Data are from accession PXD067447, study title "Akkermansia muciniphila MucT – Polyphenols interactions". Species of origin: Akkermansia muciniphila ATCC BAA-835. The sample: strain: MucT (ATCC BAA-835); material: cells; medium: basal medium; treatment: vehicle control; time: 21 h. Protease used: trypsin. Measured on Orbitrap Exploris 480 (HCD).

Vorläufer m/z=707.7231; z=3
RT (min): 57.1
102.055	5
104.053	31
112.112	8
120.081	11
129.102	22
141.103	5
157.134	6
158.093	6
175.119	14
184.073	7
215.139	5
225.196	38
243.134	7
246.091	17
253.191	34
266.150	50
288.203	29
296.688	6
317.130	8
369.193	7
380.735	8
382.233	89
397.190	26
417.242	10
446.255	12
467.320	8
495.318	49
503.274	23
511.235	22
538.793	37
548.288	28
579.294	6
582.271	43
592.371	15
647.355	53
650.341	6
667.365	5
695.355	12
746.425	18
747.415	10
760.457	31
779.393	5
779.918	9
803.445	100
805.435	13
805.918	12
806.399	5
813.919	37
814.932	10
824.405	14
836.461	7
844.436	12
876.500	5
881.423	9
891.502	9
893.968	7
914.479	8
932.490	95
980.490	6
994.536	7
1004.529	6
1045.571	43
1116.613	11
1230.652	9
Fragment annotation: y1 (175.12) | y2 (288.20) | y3 (417.24) | y4 (548.29) | y5 (647.36) | y6 (746.43) | y7 (803.45) | y8 (932.49) | y9 (1045.57) | y10 (1116.61) | y11 (1230.65) | y15 2+ (813.92) | b2 (253.19) | b3 (382.23) | b4 (495.32) | b5 (592.37) | b7 (760.46) | b8 (891.50) | y1-NH3 (158.09) | y8-H2O (914.48) | a1 (112.11) | a2 (225.20) | a4 (467.32) | LE-CO internal (215.14) | LE internal (243.13) | MN internal (246.09) | PPA internal (266.15) | AMN internal (317.13) | PPAM internal (397.19) | PPAMN internal (511.24) | PPAMNA internal (582.27) | E immonium (102.06) | M immonium (104.05)
Possible peptides: {"(+26.02)-LLEIPPAMNALEGVVMELR": "80%"}